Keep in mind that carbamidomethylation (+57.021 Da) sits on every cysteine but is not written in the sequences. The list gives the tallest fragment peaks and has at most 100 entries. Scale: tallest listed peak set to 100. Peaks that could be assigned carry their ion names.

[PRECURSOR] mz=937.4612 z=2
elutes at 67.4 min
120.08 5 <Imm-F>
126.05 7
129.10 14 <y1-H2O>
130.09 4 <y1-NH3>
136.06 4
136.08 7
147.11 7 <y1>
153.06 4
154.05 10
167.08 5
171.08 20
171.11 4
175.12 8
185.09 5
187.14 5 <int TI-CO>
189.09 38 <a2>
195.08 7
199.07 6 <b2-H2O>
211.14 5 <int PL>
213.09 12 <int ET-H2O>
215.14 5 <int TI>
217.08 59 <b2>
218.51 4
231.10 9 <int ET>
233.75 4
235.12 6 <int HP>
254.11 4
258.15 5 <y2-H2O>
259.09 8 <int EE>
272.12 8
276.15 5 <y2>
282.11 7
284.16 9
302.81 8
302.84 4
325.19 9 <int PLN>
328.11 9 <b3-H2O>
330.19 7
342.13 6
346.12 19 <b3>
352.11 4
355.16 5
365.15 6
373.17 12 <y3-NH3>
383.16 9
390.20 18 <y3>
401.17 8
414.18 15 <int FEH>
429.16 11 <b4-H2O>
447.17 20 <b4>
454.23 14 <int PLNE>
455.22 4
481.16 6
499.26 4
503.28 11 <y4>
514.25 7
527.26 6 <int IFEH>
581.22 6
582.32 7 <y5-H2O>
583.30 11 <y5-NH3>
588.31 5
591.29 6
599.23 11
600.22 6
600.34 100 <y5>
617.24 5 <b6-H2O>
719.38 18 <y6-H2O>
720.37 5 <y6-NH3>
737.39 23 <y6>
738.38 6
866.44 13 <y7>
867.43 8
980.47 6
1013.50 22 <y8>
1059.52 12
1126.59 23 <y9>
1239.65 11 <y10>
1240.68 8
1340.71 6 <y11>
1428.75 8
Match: SEETSTIIFEHPLNEK
Confidence in the match: very high
Calculated monoisotopic mass: 1872.9105 Da
Precursor mass error: -1.4 ppm
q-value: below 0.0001
Protein: Cell division protein ZapD (zapD, B4F0Z5)
Position in protein: 2-17
Observed mass: 1872.908 Da
Order taken from the database: S1-E2

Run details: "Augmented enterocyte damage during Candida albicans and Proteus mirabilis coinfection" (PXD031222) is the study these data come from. Organisms in this study: Candida albicans and Proteus mirabilis HI4320. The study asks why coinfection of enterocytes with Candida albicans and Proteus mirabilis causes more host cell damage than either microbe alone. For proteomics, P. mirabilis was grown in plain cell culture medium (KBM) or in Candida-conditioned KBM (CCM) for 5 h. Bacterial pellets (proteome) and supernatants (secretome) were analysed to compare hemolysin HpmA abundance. Recorded for this sample: strain: HI4320; medium: KBM cell culture medium; treatment: none (unconditioned medium); time: 5 h. Digestion enzyme: trypsin. The spectra were recorded on Q Exactive HF.